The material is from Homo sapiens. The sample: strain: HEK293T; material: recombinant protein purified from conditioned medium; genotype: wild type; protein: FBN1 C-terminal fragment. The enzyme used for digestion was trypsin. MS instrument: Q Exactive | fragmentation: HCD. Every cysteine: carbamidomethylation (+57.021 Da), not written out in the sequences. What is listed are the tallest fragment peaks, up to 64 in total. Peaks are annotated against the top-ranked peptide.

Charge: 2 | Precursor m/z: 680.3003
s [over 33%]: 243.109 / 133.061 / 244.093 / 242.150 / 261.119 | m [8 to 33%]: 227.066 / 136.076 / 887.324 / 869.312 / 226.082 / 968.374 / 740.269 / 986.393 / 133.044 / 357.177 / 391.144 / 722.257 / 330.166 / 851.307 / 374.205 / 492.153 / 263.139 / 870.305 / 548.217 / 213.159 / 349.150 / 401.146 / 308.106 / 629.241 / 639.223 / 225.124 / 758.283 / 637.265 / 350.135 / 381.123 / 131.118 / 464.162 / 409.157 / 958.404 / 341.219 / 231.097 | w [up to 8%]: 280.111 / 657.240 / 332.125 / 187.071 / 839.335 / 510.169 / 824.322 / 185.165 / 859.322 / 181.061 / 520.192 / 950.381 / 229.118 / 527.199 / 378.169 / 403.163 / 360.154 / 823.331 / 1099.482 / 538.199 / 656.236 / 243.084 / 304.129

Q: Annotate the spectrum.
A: Imm-C(cam) at 133.044; y1 at 133.061; Imm-Y at 136.076; internal VL-CO at 185.165; b2 at 187.071; internal VL at 213.159; internal EV at 229.118; internal TE at 231.097; internal LQ at 242.150; y2-H2O at 243.109; y2-NH3 at 244.093; y2 at 261.119; internal CF-CO at 280.111; internal CF at 308.106; internal TEV at 330.166; b3-H2O at 332.125; internal VLQ at 341.219; b3 at 350.135; y3-NH3 at 357.177; internal FTE-H2O at 360.154; y3 at 374.205; internal FTE at 378.169; internal GYC at 381.123; internal CFT-H2O at 391.144; internal CFT at 409.157; b4-H2O at 492.153; b4 at 510.169; internal CFTE at 538.199; a5 at 629.241; b5-H2O at 639.223; b5 at 657.240; b6-H2O at 740.269; b6 at 758.283; b7-H2O at 869.312; b7 at 887.324; a8 at 958.404; b8-H2O at 968.374; b8 at 986.393; b9 at 1099.482

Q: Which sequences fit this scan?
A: {"EGYCFTEVLQN": "99%"}

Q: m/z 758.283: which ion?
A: You are looking at b6 at m/z 758.283, which corresponds to the first 6 residues (EGYCFT), charge 1+.

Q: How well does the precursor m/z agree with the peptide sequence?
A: The calculated m/z equals 680.2979; accordingly, the error equals +3.5 ppm.

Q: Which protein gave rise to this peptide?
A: Fibrillin-1 (FBN1, P35555), residues 2336 to 2346.

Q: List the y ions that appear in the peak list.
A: y1, y2 and y3.